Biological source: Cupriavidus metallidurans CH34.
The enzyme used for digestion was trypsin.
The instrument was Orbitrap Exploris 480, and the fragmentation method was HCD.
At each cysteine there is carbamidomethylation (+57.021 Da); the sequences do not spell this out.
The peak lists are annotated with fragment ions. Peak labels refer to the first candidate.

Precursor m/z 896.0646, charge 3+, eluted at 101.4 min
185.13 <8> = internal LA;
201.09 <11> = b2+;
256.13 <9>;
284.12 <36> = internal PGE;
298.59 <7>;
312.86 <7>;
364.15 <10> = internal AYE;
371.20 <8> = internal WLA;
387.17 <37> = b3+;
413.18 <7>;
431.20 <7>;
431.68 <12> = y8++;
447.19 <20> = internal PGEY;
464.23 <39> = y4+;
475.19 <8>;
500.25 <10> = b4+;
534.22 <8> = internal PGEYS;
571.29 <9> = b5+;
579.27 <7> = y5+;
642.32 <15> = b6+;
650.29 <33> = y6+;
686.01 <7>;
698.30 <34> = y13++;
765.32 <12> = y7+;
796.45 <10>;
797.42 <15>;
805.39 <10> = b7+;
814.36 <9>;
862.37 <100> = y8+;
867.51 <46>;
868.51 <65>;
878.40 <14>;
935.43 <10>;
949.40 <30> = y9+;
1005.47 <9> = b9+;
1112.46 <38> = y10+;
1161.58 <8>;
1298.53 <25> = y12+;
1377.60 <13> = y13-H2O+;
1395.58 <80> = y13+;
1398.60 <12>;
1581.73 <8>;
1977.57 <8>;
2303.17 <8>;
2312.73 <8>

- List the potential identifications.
  AEWLAAYEANATPGEYSPDADSMAR
Confidence: 99%